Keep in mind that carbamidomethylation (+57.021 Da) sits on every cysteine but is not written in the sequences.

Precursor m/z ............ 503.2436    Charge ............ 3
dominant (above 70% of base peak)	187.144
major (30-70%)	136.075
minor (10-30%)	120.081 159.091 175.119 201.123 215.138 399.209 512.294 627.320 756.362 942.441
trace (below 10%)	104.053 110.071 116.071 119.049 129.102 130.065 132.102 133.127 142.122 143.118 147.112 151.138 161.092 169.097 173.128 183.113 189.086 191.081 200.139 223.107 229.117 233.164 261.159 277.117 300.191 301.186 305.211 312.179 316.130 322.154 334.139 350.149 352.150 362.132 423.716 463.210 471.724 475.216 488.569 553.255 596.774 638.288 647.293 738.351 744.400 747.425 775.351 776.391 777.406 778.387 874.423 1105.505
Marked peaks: imm H at 110.071 | imm Y at 136.075 | imm W at 159.091 | internal-TS-CO at 161.092 | internal-IS-CO at 173.128 | y1 at 175.119 | internal-IS-H2O at 183.113 | a2 at 187.144 | internal-TS at 189.086 | internal-IS at 201.123 | b2 at 215.138 | internal-DI at 229.117 | y2 at 312.179 | internal-WE at 316.130 | internal-YW-CO at 322.154 | internal-TSY-H2O at 334.139 | internal-YW at 350.149 | internal-TSY at 352.150 | y3 at 399.209 | y7-NH3^2 at 463.210 | y7^2 at 471.724 | y4 at 512.294 | y8^2 at 553.255 | y9^2 at 596.774 | y5 at 627.320 | y10-H2O^2 at 638.288 | y10^2 at 647.293 | y6-H2O at 738.351 | y6 at 756.362 | y7 at 942.441 | y8 at 1105.505
Peptide: TLTSYWEDISHR, 0.99
Calculated monoisotopic mass: 1506.7103 Da
Share of listed intensity explained: 75%
Source protein: Myoferlin (MYOF, Q9NZM1)
Neutral mass: 1506.709 Da

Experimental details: Species of origin: Homo sapiens. Sample details: strain: HCA2-hTert; material: primary fibroblasts; genotype: ATG5 knockout; treatment: heavy SILAC labeling (13C6 Arg, 13C6 Lys); time: 4 days of labeling; medium: SILAC MEM with 15% dialyzed FBS; setting: confluent quiescent culture; fraction: 4. Fragmentation type: HCD.